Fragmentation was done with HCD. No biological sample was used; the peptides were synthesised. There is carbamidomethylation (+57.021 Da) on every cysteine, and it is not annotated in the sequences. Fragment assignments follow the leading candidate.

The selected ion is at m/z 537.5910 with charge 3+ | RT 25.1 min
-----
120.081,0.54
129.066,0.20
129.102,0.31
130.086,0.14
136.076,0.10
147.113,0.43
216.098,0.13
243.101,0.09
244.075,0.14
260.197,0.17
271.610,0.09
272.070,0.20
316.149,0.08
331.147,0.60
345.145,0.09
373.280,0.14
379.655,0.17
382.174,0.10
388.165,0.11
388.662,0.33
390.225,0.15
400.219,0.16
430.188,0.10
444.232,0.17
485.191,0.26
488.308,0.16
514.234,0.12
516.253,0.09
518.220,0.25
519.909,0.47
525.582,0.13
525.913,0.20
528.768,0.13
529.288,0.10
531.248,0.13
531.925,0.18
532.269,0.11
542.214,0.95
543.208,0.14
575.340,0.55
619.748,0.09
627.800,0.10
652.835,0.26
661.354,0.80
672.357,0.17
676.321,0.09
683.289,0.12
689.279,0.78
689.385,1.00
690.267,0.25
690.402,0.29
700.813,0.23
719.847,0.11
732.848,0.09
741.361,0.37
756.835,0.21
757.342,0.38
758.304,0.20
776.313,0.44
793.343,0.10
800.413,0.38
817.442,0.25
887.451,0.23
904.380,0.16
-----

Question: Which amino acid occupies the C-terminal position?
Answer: It is lysine (K).

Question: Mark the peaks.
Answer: immonium F = 120.08, y1-18 = 129.10, y1-17 = 130.09, y1 = 147.11, internal SQ = 216.10, b4-18(2+) = 243.10, y2 = 260.20, b5-18(2+) = 271.61, b2-18 = 272.07, internal SDL = 316.15, b6-18(2+) = 345.15, y3 = 373.28, b7-18(2+) = 388.66, y7-18(2+) = 400.22, y8-17(2+) = 444.23, b4-18 = 485.19, y4 = 488.31, b5-18 = 542.21, y5 = 575.34, b11(2+) = 619.75, y12-17(2+) = 652.84, y6-17 = 672.36, b6-18 = 689.28, y6 = 689.39, b6-17 = 690.27, y13-17(2+) = 732.85, y13(2+) = 741.36, b7-18 = 776.31, y7-17 = 800.41, y7 = 817.44, y8-17 = 887.45, b8-18 = 904.38

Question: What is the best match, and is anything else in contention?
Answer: ECGRGFSQNSDLIK
How sure: very high

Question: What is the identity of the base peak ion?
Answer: Peak m/z 689.385 -> y6: the last 6 residues (NSDLIK), charge 1+.